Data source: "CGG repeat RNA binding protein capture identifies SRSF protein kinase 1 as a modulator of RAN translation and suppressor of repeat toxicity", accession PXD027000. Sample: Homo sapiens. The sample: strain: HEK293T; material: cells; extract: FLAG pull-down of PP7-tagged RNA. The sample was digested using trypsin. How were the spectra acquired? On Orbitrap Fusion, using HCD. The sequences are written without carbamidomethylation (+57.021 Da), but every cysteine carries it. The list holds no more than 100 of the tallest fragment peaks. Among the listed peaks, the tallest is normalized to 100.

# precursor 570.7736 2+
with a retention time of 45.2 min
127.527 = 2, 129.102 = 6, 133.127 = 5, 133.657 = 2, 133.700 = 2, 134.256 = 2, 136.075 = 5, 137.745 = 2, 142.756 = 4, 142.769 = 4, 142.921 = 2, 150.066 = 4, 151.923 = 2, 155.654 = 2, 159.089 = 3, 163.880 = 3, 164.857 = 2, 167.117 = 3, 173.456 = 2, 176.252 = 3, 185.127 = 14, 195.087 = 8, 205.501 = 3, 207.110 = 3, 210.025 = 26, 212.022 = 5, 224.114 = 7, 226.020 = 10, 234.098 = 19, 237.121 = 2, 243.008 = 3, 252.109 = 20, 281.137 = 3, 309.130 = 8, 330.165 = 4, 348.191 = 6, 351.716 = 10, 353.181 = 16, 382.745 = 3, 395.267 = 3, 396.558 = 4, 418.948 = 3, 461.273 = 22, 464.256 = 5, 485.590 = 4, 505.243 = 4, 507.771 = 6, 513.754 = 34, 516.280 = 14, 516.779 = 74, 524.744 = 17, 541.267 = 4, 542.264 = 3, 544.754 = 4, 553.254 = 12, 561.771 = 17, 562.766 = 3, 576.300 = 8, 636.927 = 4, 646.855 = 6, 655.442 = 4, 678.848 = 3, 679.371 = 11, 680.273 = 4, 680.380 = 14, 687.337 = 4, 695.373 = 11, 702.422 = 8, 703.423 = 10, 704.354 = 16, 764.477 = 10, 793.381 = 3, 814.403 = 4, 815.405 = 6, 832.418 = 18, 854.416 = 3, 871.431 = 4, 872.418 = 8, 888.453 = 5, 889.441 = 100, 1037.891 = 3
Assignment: GGHGQQDLYR[Label:13C(6)15N(4)]
Estimated confidence: confident, 99%
Other candidates: none
Elemental formula: C41[13C]6H71N13[15N]4O16 | Calculated mass: 1139.5347 Da | Share of listed intensity explained: 46% | Protein match: TBC1 domain family member 10B (TBC1D10B, Q4KMP7) | Residues: 421-430 | Taxon: Homo sapiens | Precursor neutral mass: 1139.533 Da | Residues the ladder does not order: none
Peaks accounted for: 185.127 is y1 +R[Label:13C(6)15N(4)] | 348.191 is y2 +Y | 461.273 is y3 +L | 576.300 is y4 +D | 704.354 is y5 +Q | 832.418 is y6 +Q | 889.441 is y7 +G | 513.754 is y8^2 +H | 542.264 is y9^2 +G | 252.109 is b3 +GGH | 309.130 is b4 +G | 680.273 is b7 +QQD | 167.117 is y1-H2O | 687.337 is y5-NH3 | 814.403 is y6-H2O | 871.431 is y7-H2O | 872.418 is y7-NH3 | 505.243 is y8-NH3^2 | 234.098 is b3-H2O | 224.114 is a3 | 281.137 is a4 | 561.771 is precursor-H2O^2 | 195.087 is internal GH | 136.075 is Y immonium